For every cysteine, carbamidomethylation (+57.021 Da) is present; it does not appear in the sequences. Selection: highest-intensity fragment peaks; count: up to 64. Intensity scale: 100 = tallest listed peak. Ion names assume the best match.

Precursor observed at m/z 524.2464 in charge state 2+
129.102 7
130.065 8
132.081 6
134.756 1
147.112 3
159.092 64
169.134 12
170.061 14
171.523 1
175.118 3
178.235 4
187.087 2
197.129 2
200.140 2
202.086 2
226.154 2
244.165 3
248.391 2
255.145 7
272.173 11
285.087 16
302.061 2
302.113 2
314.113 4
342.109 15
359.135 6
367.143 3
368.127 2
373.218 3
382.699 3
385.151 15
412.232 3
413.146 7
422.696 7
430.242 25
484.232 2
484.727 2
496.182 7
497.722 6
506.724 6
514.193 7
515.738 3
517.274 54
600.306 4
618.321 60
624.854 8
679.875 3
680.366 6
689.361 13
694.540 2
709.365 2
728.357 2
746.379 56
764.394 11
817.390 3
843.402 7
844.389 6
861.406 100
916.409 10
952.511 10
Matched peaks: y_1 +R 175.118, y_2 +P 272.173, y_3 +T 373.218, y_4 +G 430.242, y_5 +S 517.274, y_6 +T 618.321, y_7 +A 689.361, y_8 +G 746.379, y_9 +N[+0.9840] 861.406, b_2 +WN[+0.9840] 302.113, b_3 +G 359.135, y_2-NH3 255.145, y_4-H2O 412.232, y_6-H2O 600.306, y_9-H2O 843.402, y_9-NH3 844.389, y_9-NH3 2+ 422.696, b_2-NH3 285.087, b_3-NH3 342.109, b_4-NH3 413.146, b_5-NH3 514.193, precursor-NH3 2+ 515.738, W immonium 159.092
Candidate sequences:
- WN[+0.9840]GATSGTPR 99%
Mods: deamidation on N2; Formula: C44H66N14O16; Precursor error: +0.1 ppm; Matched intensity: 73%; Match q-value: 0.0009; Residues the ladder does not order: none

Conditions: Species listed for the study: Spodoptera frugiperda and Trichoplusia ni. Digestion enzyme: trypsin. Note that fragments of known charge are reported as if singly charged.